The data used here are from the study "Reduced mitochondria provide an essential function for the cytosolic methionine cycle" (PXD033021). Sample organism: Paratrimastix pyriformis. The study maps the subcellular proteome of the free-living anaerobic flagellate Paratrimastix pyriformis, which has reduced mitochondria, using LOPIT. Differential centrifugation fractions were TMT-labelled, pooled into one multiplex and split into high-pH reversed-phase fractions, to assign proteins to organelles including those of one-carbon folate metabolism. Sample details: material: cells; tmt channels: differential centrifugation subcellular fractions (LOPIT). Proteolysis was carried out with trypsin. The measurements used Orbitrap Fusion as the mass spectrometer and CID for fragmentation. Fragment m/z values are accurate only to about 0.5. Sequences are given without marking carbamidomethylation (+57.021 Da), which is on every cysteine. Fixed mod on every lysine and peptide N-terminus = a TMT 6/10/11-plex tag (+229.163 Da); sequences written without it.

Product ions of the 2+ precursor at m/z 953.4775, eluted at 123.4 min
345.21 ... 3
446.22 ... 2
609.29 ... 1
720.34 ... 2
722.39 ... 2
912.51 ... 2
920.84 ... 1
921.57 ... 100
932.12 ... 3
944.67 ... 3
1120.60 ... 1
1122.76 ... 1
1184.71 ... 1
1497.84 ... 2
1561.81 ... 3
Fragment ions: y3 +AVR 345.21, y6 +FLD 720.34, b2 +SE 446.22, b3 +Y 609.29, b4 +L 722.39, b11 1561.81, parent-18^2+ 944.67
Proposed sequence: SEYLSTM[+15.9949]EFLDAVR, fairly high, 90%
Modifications: oxidation on M7 | Bonds covered: 5 of 13 | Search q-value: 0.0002 | Species: Paratrimastix pyriformis | Order taken from the database: S1-E2, S5-E8, F9-D11, A12-R14